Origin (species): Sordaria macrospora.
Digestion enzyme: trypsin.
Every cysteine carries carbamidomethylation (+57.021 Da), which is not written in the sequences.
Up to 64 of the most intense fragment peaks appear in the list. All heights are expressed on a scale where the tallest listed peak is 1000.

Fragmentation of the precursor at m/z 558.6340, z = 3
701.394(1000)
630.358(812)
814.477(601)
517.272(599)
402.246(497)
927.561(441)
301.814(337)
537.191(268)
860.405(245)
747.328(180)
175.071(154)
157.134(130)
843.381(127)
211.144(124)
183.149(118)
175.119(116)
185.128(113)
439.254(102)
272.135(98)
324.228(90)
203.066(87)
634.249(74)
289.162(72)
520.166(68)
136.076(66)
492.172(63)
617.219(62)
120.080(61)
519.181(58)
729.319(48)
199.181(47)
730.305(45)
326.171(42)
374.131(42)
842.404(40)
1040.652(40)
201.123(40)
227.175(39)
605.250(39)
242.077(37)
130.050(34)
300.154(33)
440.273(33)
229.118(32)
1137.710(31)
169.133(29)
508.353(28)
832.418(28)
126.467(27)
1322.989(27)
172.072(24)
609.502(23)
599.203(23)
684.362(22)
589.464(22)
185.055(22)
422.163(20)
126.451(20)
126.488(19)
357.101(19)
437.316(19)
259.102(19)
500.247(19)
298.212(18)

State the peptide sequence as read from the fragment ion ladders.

Precursor at m/z 558.6340 and 3+, hence neutral mass 1672.880 Da.

With water plus a proton (19.018) as the starting point, the y ladder from the C-terminus reads:
y1 175.119: +156.101 = R
y2 289.162: +114.043 = N
y3 402.246: +113.084 = L/I
y4 517.272: +115.026 = D
y5 630.358: +113.086 = L/I
y6 701.394: +71.036 = A
y7 814.477: +113.083 = L/I
y8 927.561: +113.084 = L/I
y9 1040.652: +113.091 = L/I
The gap from the last y ion to the whole peptide (MH+) is 633.24, which corresponds to an open gap

From the N-terminus, the b series, with one proton (1.007) as its origin:
b2 203.066: +202.059 = a gap that fits A + M, or D + S (order open)
b4 374.131: +171.065 = a gap that fits G + N (order open)
b5 537.191: +163.060 = Y
b6 634.249: +97.058 = P
b7 747.328: +113.079 = L/I

Reading, N- to C-terminus: [gap 202.059][gap 171.065]YPLLLALDLNR (unresolved stretches are given as masses). L is written for L/I.

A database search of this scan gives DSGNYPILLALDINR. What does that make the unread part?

DS accounts for the 202.059 gap (calc. 202.059).
GN accounts for the 171.065 gap (calc. 171.064).
Total: 1672.878 Da calculated, 1672.880 Da from the precursor.

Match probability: 0.99
Peak identities:
mz,ion
136.076,imm. Y
157.134,internal LA-CO
172.072,internal GN
175.071,a2
175.119,y1
183.149,internal PI-CO
185.055,b2-H2O
185.128,internal LA
199.181,internal IL-CO
201.123,internal LD-CO
203.066,b2
211.144,internal PI
227.175,internal IL
229.118,internal LD
242.077,b3-H2O
259.102,internal SGN
272.135,y2-NH3
289.162,y2
298.212,internal LLA
300.154,internal ALD
324.228,internal PIL
357.101,b4-NH3
374.131,b4
402.246,y3
500.247,y4-NH3
508.353,internal PILLA
517.272,y4
519.181,b5-H2O
520.166,b5-NH3
537.191,b5
617.219,b6-NH3
630.358,y5
634.249,b6
684.362,y6-NH3
701.394,y6
729.319,b7-H2O
730.305,b7-NH3
747.328,b7
814.477,y7
842.404,b8-H2O
843.381,b8-NH3
927.561,y8
1040.652,y9